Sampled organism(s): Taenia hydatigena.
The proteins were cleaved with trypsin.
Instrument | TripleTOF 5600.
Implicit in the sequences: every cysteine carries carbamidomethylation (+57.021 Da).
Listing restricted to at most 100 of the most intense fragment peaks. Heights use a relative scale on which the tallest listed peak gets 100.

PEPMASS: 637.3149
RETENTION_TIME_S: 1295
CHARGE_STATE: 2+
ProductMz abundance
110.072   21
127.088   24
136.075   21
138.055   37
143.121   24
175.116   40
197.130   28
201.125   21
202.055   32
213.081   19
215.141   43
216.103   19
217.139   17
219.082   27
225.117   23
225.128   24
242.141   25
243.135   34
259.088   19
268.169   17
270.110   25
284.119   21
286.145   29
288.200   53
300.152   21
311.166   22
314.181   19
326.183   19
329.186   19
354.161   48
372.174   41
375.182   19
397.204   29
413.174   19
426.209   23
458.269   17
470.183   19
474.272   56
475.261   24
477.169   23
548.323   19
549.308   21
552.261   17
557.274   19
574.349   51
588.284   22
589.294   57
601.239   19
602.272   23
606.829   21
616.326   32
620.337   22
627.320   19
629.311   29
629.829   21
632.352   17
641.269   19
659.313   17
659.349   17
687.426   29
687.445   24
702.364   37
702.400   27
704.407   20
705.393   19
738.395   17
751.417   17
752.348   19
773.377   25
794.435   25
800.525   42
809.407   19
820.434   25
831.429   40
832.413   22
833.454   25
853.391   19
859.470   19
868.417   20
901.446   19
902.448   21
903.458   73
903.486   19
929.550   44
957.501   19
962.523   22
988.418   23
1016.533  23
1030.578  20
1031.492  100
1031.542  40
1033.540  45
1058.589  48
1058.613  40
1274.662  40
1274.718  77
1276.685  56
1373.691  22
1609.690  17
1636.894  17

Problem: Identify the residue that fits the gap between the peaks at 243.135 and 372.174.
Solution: The step is 129.039; glutamate (E) has residue mass 129.043 and matches it.

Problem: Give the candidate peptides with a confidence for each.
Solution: ELEAELDGEIR, probability 99%

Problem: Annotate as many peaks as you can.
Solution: y9 (1031.492), y5 (589.294), y4 (474.272), y2 (288.200), b3-H2O (354.161), a2 (215.141), b3 (372.174), y1 (175.116), y7 (831.429), y6 (702.364), b2 (243.135), y5-H2O++ (286.145), int(GEI) (300.152), y8 (902.448)

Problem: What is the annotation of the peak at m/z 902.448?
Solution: m/z 902.448 is identified as y8, representing the last 8 residues (AELDGEIR), charge 1+.

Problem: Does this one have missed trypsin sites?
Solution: The peptide contains none.

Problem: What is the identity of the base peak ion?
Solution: What appears at m/z 1031.492 is y9, namely the last 9 residues (EAELDGEIR), charge 1+.

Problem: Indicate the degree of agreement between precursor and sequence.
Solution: With a calculated m/z of 637.3172, the error comes to -3.5 ppm.